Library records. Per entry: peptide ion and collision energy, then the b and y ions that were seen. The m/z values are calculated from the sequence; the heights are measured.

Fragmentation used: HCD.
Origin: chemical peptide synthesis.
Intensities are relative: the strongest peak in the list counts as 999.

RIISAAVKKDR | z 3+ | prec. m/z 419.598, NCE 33
175.119 | 559 = y1
270.192 | 50 = b2
273.672 | 140 = y4²⁺
290.146 | 160 = y2
323.206 | 100 = y5²⁺
358.724 | 70 = y6²⁺
383.277 | 80 = b3
418.241 | 869 = y3
420.277 | 150 = b8²⁺
437.759 | 20 = y8²⁺
470.309 | 180 = b4
494.301 | 40 = y9²⁺
541.346 | 669 = b5
541.838 | 70 = b10²⁺
546.336 | 999 = y4
550.843 | 20 = y10²⁺
612.383 | 979 = b6
645.404 | 280 = y5
711.451 | 260 = b7
716.441 | 150 = y6
787.478 | 50 = y7
839.546 | 50 = b8
874.510 | 50 = y8
987.595 | 10 = y9

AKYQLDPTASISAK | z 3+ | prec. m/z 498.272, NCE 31
147.113 | 539 = y1
200.139 | 380 = b2
218.150 | 150 = y2
246.134 | 30 = b4²⁺
305.182 | 410 = y3
360.190 | 160 = b6²⁺
363.203 | 100 = b3
387.721 | 979 = y8²⁺
418.266 | 200 = y4
445.235 | 40 = y9²⁺
491.261 | 260 = b4
505.298 | 629 = y5
576.335 | 999 = y6
604.345 | 220 = b5
638.333 | 90 = b12²⁺
677.383 | 579 = y7
711.385 | 90 = y13²⁺
719.372 | 739 = b6
774.436 | 749 = y8
889.463 | 60 = y9
917.473 | 70 = b8

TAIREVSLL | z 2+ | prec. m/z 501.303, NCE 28
132.102 | 490 = y1
173.092 | 130 = b2
245.186 | 200 = y2
286.176 | 10 = b3
332.218 | 30 = y3
335.698 | 30 = b6²⁺
379.214 | 100 = b7²⁺
435.756 | 30 = b8²⁺
442.277 | 30 = b4
571.320 | 60 = b5
670.388 | 270 = b6
716.430 | 80 = y6
757.420 | 999 = b7
829.514 | 270 = y7
870.504 | 949 = b8
900.551 | 40 = y8